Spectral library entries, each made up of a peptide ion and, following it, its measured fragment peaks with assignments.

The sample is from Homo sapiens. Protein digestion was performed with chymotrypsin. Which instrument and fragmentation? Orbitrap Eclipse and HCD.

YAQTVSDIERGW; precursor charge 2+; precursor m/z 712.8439
120.080 (263) / 129.102 (626) / 133.042 (198) / 136.075 (652) immonium Y / 143.118 (186) / 165.054 (214) / 171.113 (329) / 181.566 (466) /
182.081 (636) / 201.123 (175) / 207.112 (283) a2 / 211.144 (221) / 227.103 (169) / 228.135 (250) / 230.113 (176) / 233.165 (248) /
239.102 (707) / 240.134 (172) / 242.150 (221) / 245.129 (192) / 246.130 (226) / 261.160 (179) / 270.145 (185) / 279.133 (391) /
283.141 (181) / 340.162 (188) / 358.166 (171) / 411.196 (163) / 426.691 (217) / 430.251 (179) / 446.204 (194) b4-H2O / 452.249 (251) /
469.228 (187) / 484.239 (180) / 525.760 (392) / 547.297 (398) / 582.273 (184) / 597.403 (230) / 599.307 (185) / 607.277 (172) /
609.804 (200) / 610.298 (212) / 615.335 (294) / 618.811 (171) / 640.382 (185) / 660.345 (379) y5 / 678.326 (295) / 695.352 (173) /
696.329 (256) / 775.380 (178) y6 / 789.397 (436) / 862.407 (1000) y7 / 883.492 (182) / 902.475 (484) / 942.489 (164) / 961.474 (522) y8 /
1025.544 (193) / 1050.523 (244) / 1062.522 (667) y9 / 1072.584 (366) / 1129.576 (215) / 1163.573 (307) b10 / 1164.573 (362) b10 13C / 1190.593 (193) y10
Confidence: 99%

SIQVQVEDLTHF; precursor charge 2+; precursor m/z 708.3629
120.080 (182) immonium F / 129.102 (112) / 136.075 (72) / 159.091 (53) / 166.086 (107) y1 / 173.128 (1000) a2 / 179.048 (53) / 181.553 (112) /
181.574 (128) / 182.128 (53) / 183.113 (174) b2-H2O / 185.128 (85) / 200.139 (337) internal QV-CO / 201.123 (510) b2 / 210.123 (67) / 211.107 (99) /
215.139 (101) internal LT / 227.105 (53) / 228.134 (362) internal QV / 239.114 (96) internal TH / 242.150 (138) internal IQ / 298.140 (57) / 303.145 (542) y2 / 311.172 (65) b3-H2O /
329.182 (791) b3 / 329.223 (54) / 338.182 (60) / 339.166 (293) internal QVE-H2O / 356.192 (69) internal QVQ / 357.178 (85) internal QVE / 404.194 (209) y3 / 428.251 (135) b4 /
438.231 (60) / 455.176 (73) / 517.275 (96) y4 / 568.269 (55) / 596.300 (54) / 599.298 (169) y10-H2O++ / 632.302 (193) y5 / 743.336 (122) y6-H2O /
761.347 (407) y6 / 807.378 (66) / 824.404 (76) / 860.416 (438) y7 / 877.445 (69) / 883.456 (62) / 895.443 (63) / 916.985 (56) /
917.474 (68) / 921.966 (66) / 922.465 (92) / 970.470 (160) y8-H2O / 971.453 (444) y8-NH3 / 988.476 (332) y8 / 1018.491 (64) / 1019.497 (93) /
1020.497 (124) / 1087.543 (429) y9 / 1088.548 (453) y9 13C / 1151.538 (156) / 1197.589 (60) y10-H2O / 1198.580 (143) y10-NH3 / 1215.610 (98) y10 / 1216.608 (119) y10 13C
Confidence: 99%